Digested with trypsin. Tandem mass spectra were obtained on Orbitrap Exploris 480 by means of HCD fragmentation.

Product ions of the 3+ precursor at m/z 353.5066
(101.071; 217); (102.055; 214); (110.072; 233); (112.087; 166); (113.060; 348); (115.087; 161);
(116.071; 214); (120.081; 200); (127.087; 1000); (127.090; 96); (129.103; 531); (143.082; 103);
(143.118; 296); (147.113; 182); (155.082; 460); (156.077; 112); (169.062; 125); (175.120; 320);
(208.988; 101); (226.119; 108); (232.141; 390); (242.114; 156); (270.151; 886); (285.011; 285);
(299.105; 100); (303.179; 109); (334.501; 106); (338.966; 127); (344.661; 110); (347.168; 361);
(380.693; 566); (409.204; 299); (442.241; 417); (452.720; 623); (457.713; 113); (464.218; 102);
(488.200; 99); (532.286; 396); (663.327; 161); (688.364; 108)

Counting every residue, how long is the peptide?
Peptide length = 11 residues.

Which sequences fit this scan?
GPSGPMGKDGR
Certainty: 99%

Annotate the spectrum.
mz,ion
175.12,y1 +R
232.14,y2 +G
347.17,y3 +D
532.29,y5 +GK
663.33,y6 +M
380.69,y7^2+ +P
409.20,y8^2+ +G
452.72,y9^2+ +S
334.50,y10^3+ +P
155.08,b2 +GP
242.11,b3 +S
127.09,a2
112.09,Imm-R-NH3